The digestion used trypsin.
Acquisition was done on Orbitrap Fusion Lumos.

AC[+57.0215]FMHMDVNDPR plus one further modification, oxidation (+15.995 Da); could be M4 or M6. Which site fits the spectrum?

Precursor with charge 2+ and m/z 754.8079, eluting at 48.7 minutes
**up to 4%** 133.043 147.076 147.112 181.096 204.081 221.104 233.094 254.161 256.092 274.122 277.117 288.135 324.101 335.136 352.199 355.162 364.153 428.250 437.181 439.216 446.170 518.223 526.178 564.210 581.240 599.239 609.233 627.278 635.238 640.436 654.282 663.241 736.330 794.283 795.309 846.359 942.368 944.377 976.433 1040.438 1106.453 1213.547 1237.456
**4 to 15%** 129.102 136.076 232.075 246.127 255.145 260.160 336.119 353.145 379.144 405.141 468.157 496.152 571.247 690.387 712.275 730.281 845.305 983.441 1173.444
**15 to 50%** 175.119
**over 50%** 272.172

The ion evidence from b4 at 526.178, b5 at 663.241 and y8 at 983.441 matches a modified M4 and not a modification on M6. The modification is located at M4, i.e. AC[+57.0215]FM[+15.9949]HMDVNDPR.

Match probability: 99%
Fragment ions: 133.043 immonium C(cam), 175.119 y1, 204.081 a2, 232.075 b2, 254.161 y2-18, 255.145 y2-17, 272.172 y2, 379.144 b3, 526.178 b4, 599.239 b5-64, 663.241 b5, 730.281 b6-64, 794.283 b6, 845.305 b7-64, 944.377 b8-64, 983.441 y8, 1173.444 b10-64, 1213.547 y10-64, 1237.456 b10